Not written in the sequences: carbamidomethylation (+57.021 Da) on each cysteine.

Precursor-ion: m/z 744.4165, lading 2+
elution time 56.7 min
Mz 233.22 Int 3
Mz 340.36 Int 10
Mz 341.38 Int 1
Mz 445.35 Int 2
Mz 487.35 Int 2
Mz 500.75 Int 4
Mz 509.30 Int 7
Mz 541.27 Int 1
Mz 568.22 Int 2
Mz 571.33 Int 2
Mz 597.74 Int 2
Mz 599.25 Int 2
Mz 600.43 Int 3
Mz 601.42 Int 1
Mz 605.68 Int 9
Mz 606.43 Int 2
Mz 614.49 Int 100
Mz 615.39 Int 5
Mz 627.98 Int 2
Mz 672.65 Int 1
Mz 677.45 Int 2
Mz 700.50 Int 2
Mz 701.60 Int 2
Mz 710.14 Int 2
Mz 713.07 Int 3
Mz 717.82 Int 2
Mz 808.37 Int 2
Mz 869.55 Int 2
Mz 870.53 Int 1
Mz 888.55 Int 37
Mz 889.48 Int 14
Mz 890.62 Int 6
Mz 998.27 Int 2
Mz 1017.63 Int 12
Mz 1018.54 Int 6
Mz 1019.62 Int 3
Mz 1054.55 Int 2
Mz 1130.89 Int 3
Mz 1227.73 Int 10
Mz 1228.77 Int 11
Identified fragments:
ion	m/z
y4	445.35
y7	888.55
y8	1017.63
y8^2+	509.30
y9	1130.89
y10	1227.73
y10^2+	614.49
b5	600.43
y10-H2O^2+	605.68
b3-H2O	340.36
a2	233.22
y7 isotope	889.48
y8 isotope	1018.54
Assignment: FLPLEPW(+31.99)QIGKK 35%; alternatively anything else 65%
Precursor neutral mass: 1486.818 Da

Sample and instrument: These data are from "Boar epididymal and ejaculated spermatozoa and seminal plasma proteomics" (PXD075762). The origin of the sample is Sus scrofa domesticus. Sample details: strain: Pietrain; material: epididymal spermatozoa; health: mature fertile; fraction: gel band 19; extract: SDS extraction, SDS-PAGE in-gel tryptic digest. The digesting enzyme was trypsin. Precursors were fragmented using CID; instrument: LTQ Orbitrap Velos. Expect fragment mass errors of up to 0.5 m/z.